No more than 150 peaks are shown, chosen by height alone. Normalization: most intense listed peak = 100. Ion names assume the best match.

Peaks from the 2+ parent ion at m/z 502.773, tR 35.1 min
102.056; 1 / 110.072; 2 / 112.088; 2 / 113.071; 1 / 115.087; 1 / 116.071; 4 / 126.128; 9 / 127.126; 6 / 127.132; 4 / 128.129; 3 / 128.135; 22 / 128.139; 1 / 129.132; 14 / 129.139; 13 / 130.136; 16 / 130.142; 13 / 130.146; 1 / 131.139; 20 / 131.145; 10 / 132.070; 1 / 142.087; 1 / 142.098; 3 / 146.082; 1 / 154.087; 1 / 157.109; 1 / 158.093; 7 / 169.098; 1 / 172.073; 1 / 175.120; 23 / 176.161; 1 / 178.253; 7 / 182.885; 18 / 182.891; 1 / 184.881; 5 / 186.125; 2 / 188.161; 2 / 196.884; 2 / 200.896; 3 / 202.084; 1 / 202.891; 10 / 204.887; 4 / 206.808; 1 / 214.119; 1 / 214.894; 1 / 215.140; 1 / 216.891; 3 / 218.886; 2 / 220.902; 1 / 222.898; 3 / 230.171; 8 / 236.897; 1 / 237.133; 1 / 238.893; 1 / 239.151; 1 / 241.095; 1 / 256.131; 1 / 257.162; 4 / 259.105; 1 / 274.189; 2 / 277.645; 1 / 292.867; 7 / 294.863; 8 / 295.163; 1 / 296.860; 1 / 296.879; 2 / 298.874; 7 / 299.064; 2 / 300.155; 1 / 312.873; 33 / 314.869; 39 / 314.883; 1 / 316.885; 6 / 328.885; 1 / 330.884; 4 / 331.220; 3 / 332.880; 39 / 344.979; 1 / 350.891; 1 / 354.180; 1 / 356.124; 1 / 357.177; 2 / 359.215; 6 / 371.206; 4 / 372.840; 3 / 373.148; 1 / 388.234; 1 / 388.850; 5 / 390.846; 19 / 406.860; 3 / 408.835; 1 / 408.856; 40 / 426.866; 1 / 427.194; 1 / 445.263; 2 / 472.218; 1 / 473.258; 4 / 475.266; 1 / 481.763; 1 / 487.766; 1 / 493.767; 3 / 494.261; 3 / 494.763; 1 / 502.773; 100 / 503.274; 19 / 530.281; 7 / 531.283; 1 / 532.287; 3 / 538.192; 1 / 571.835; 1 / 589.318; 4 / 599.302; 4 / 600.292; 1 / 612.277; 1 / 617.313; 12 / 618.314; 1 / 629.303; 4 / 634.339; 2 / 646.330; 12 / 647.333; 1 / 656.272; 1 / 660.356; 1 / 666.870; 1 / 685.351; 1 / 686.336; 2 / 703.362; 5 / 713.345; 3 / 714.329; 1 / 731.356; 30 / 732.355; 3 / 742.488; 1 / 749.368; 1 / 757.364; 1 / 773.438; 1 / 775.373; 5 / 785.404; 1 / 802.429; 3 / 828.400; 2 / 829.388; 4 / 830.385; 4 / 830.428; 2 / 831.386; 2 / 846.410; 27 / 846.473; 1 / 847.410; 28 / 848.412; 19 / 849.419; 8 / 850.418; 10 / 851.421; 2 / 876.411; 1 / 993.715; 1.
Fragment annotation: 102.056 = Imm-E; 112.088 = Imm-R-NH3; 126.128 = reporter; 127.126 = reporter; 127.132 = reporter; 128.129 = reporter; 128.135 = reporter; 128.139 = reporter; 129.132 = reporter; 129.139 = reporter; 130.136 = reporter; 130.142 = reporter; 130.146 = reporter; 131.139 = reporter; 131.145 = reporter; 157.109 = y1-H2O; 158.093 = y1-NH3; 175.120 = y1; 230.171 = cleaved tag; 241.095 = int NGS-H2O; 257.162 = y2-NH3; 259.105 = int NGS; 274.189 = y2; 331.220 = a1; 359.215 = b1; 371.206 = y3-NH3; 373.148 = int NGSN; 388.234 = y3; 445.263 = a2; 473.258 = b2; 475.266 = y4; 493.767 = parent-H2O(2+); 494.261 = parent-NH3(2+); 494.763 = parent-NH3(2+) M+1; 502.773 = parent(2+); 503.274 = parent(2+) M+1; 530.281 = b3; 531.283 = b3 M+1; 532.287 = y5; 589.318 = a4; 599.302 = b4-H2O; 600.292 = b4-NH3; 617.313 = b4; 618.314 = b4 M+1; 629.303 = y6-NH3; 646.330 = y6; 647.333 = y6 M+1; 703.362 = a5; 713.345 = b5-H2O; 714.329 = b5-NH3; 731.356 = b5; 732.355 = b5 M+1; 802.429 = a6; 830.428 = b6
What it could be:
* [+229.1629]-ENGSNVR (confident)
Modifications: a TMT 6/10/11-plex tag on the N-terminus; Molecular formula: C37[13C]4H70N13[15N]O15; Calculated monoisotopic mass: 1003.5250 Da; Intensity explained: 49%; Cleavages seen: 6 of 6; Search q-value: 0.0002; Protein match: Xanthine/uracil/vitamin C permease (Dhaf_4073, B8FT66); Position in protein: 9-15; Species: Desulfitobacterium hafniense; Precursor neutral mass: 1003.531 Da

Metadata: This one is from Desulfitobacterium hafniense DCB-2. Recorded for this sample: strain: DCB-2; material: cells; extract: OFF-Gel peptide fraction; fraction: 07. Proteins were cut into peptides with trypsin. Instrument used: Orbitrap Fusion Lumos. Fragmentation used: HCD.